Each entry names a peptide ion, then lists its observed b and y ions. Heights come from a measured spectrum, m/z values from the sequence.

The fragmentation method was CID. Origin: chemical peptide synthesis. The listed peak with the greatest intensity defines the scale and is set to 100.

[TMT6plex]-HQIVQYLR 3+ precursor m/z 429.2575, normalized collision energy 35
175.119(7) (y1);
184.118(2) (b1^2);
248.147(54) (b2^2);
288.203(7) (y2);
304.690(82) (b3^2);
339.700(16) (y5^2);
354.224(62) (b4^2);
367.229(38) (b1);
396.242(3) (y6^2);
418.253(28) (b5^2);
451.266(60) (y3);
460.272(5) (y7^2);
495.288(42) (b2);
499.785(10) (b6^2);
556.327(4) (b7^2);
579.325(100) (y4);
608.372(30) (b3);
678.393(70) (y5);
707.440(7) (b4);
791.477(7) (y6)

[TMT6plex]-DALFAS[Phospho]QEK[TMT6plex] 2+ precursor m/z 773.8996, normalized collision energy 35
345.197(69) (b1);
376.276(83) (y1);
416.234(36) (b2);
505.318(21) (y2);
509.744(4) (y6^2);
529.318(75) (b3);
566.286(1) (y7^2);
601.805(10) (y8^2);
633.377(78) (y3);
676.387(100) (b4);
747.424(60) (b5);
800.375(22) (y4);
871.412(13) (y5);
914.422(2) (b6);
1018.481(20) (y6);
1042.481(5) (b7);
1131.565(17) (y7);
1171.523(28) (b8);
1202.602(49) (y8)

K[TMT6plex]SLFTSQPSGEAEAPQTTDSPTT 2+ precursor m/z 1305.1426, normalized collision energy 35
405.198(2) (y4);
558.381(2) (b3);
621.273(2) (y6);
705.450(7) (b4);
722.320(5) (y7);
806.497(6) (b5);
831.930(2) (b14^2);
893.529(7) (b6);
944.486(3) (b16^2);
947.432(70) (y9);
995.010(2) (b17^2);
1018.469(23) (y10);
1021.588(64) (b7);
1045.534(3) (b18^2);
1103.047(12) (b19^2);
1118.641(2) (b8);
1146.563(23) (b20^2);
1147.511(8) (y11);
1205.673(8) (b9);
1218.548(9) (y12);
1245.614(12) (b22^2);
1262.694(5) (b10);
1391.737(17) (b11);
1404.613(3) (y14);
1462.774(13) (b12);
1588.697(32) (y16);
1591.817(35) (b13);
1662.854(100) (b14);
1716.756(2) (y17);
1803.788(2) (y18);
1887.965(4) (b16);
1904.836(1) (y19);
1989.013(3) (b17)

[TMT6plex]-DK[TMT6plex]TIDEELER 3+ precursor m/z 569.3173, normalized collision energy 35
175.119(8) (y1);
273.648(1) (y4^2);
304.162(1) (y2);
338.169(4) (y5^2);
345.197(12) (b1);
351.731(5) (b2^2);
402.255(10) (b3^2);
417.246(18) (y3);
458.797(14) (b4^2);
502.748(1) (y8^2);
516.310(100) (b5^2);
546.288(14) (y4);
580.832(26) (b6^2);
645.353(91) (b7^2);
675.331(45) (y5);
681.377(32) (y9^2);
702.455(44) (b2);
766.416(59) (b9^2);
790.358(11) (y6);
803.503(1) (b3);
903.442(4) (y7);
1004.490(4) (y8)

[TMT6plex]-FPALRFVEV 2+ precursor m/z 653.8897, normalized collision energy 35
247.129(1) (y2);
377.239(40) (b1);
407.760(18) (b5^2);
474.291(1) (b2);
481.295(7) (b6^2);
530.829(10) (b7^2);
545.328(9) (b3);
595.350(68) (b8^2);
658.413(4) (b4);
762.451(2) (y6);
814.514(3) (b5);
833.488(2) (y7);
930.541(100) (y8);
1060.651(2) (b7)

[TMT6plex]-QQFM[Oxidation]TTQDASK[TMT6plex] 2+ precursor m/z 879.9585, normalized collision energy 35
358.229(14) (b1);
376.276(14) (y1);
486.287(14) (b2);
534.345(100) (y3);
633.356(14) (b3);
979.526(14) (y7);
1225.572(57) (b8)

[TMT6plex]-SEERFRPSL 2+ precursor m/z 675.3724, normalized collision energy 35
316.187(2) (y3);
317.202(2) (b1);
388.232(1) (y6^2);
446.245(10) (b2);
452.754(4) (y7^2);
472.288(1) (y4);
517.275(11) (y8^2);
575.287(13) (b3);
609.825(21) (b8^2);
619.356(100) (y5);
731.389(3) (b4);
775.457(7) (y6);
878.457(1) (b5);
904.500(6) (y7);
1034.558(1) (b6)

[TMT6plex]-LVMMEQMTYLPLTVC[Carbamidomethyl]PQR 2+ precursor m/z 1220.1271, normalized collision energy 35
343.254(2) (b1);
400.230(3) (y3);
442.323(11) (b2);
560.261(8) (y4);
573.363(14) (b3);
659.329(3) (y5);
704.404(14) (b4);
760.377(9) (y6);
833.446(21) (b5);
873.461(4) (y7);
933.949(3) (y15^2);
961.505(29) (b6);
970.514(100) (y8);
1049.004(2) (y17^2);
1083.598(35) (y9);
1092.545(27) (b7);
1193.593(19) (b8);
1246.661(16) (y10);
1347.709(30) (y11);
1356.656(15) (b9);
1469.740(50) (b10);
1478.749(19) (y12);
1606.808(13) (y13);
1679.877(2) (b12);
1735.851(11) (y14);
1866.891(6) (y15);
1997.932(12) (y16)

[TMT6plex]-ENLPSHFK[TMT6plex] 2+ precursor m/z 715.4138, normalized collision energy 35
359.213(4) (b1);
376.276(15) (y1);
422.748(2) (y5^2);
473.256(6) (b2);
479.290(1) (y6^2);
523.344(5) (y2);
527.780(3) (b7^2);
586.340(12) (b3);
660.403(6) (y3);
683.393(100) (b4);
844.488(9) (y5);
907.484(1) (b6);
957.572(3) (y6);
1054.552(7) (b7);
1071.615(4) (y7)

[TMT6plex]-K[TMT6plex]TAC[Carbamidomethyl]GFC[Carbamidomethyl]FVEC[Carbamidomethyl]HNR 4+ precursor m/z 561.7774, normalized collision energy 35
175.119(2) (y1);
213.614(2) (y3^2);
272.126(3) (y6^3);
289.162(7) (y2);
294.218(6) (b1^2);
344.742(4) (b2^2);
358.151(4) (y5^2);
380.260(8) (b3^2);
407.685(8) (y6^2);
426.221(11) (y3);
460.275(11) (b4^2);
481.219(6) (y7^2);
488.786(48) (b5^2);
495.866(3) (y11^3);
519.545(4) (y12^3);
553.227(17) (y13^3);
586.251(24) (y4);
587.428(7) (b1);
634.769(3) (y9^2);
642.336(68) (b7^2);
652.649(9) (b12^3);
663.279(5) (y10^2);
690.664(7) (b13^3);
715.294(100) (y5);
743.295(2) (y11^2);
759.513(1) (b3);
765.404(23) (b9^2);
778.813(2) (y12^2);
814.362(11) (y6);
829.925(16) (b10^2);
909.941(5) (b11^2);
919.544(3) (b4);
961.431(6) (y7);
976.565(2) (b5)

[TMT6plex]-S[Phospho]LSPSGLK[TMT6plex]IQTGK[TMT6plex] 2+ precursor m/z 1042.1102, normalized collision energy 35
376.276(45) (y1);
397.169(6) (b1);
433.297(10) (y2);
510.253(2) (b2);
534.345(22) (y3);
651.929(14) (y8^2);
662.403(28) (y4);
694.337(11) (b4);
695.445(8) (y9^2);
711.412(2) (b9^2);
743.971(45) (y10^2);
775.488(42) (y5);
781.369(9) (b5);
787.488(36) (y11^2);
838.391(6) (b6);
844.030(65) (y12^2);
854.476(32) (b12^2);
951.475(84) (b7);
1132.745(33) (y6);
1245.829(9) (y7);
1302.851(18) (y8);
1308.733(9) (b8);
1389.883(9) (y9);
1421.817(4) (b9);
1486.936(100) (y10);
1549.875(2) (b10);
1573.968(22) (y11);
1687.052(13) (y12);
1707.945(10) (b12)

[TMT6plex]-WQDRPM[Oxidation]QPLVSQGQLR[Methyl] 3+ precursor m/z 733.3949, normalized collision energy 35
302.219(1) (y2);
408.222(15) (b4^2);
416.250(7) (b1);
430.277(4) (y3);
456.748(2) (b5^2);
487.299(10) (y4);
506.301(10) (y9^2);
530.266(8) (b6^2);
544.308(8) (b2);
594.295(16) (b7^2);
615.357(8) (y5);
642.821(3) (b8^2);
643.848(7) (y11^2);
659.335(88) (b3);
692.374(7) (y12^2);
699.364(16) (b9^2);
702.389(50) (y6);
748.898(24) (b10^2);
770.425(100) (y13^2);
792.414(10) (b11^2);
801.458(22) (y7);
815.436(8) (b4);
827.938(9) (y14^2);
856.443(10) (b12^2);
884.954(11) (b13^2);
891.968(26) (y15^2);
912.489(2) (b5);
914.542(5) (y8);
948.983(37) (b14^2);
1005.525(31) (b15^2);
1011.595(47) (y9);
1139.653(6) (y10);
1187.583(2) (b7);
1383.741(4) (y12)

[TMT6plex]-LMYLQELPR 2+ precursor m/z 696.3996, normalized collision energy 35
257.653(2) (y4^2);
272.172(12) (y2);
343.254(37) (b1);
385.256(49) (y3);
474.295(32) (b2);
514.298(6) (y4);
637.358(44) (b3);
642.357(14) (y5);
750.442(35) (b4);
755.441(23) (y6);
878.501(30) (b5);
918.504(43) (y7);
1007.543(100) (b6);
1049.545(74) (y8);
1120.627(44) (b7);
1217.680(5) (b8)

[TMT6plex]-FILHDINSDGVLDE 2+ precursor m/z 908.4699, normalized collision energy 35
376.171(4) (y3);
377.239(2) (b1);
475.240(1) (y4);
490.323(5) (b2);
532.261(2) (y5);
541.813(9) (b7^2);
585.329(4) (b8^2);
603.407(10) (b3);
642.843(28) (b9^2);
647.288(1) (y6);
663.812(3) (y12^2);
671.354(47) (b10^2);
720.888(54) (b11^2);
734.320(5) (y7);
740.466(9) (b4);
777.430(36) (b12^2);
834.943(100) (b13^2);
848.363(5) (y8);
855.493(18) (b5);
961.447(2) (y9);
968.577(18) (b6);
1082.620(10) (b7);
1169.652(4) (b8);
1213.533(4) (y11);
1284.679(14) (b9);
1326.617(2) (y12);
1341.700(2) (b10);
1439.701(2) (y13);
1440.768(5) (b11)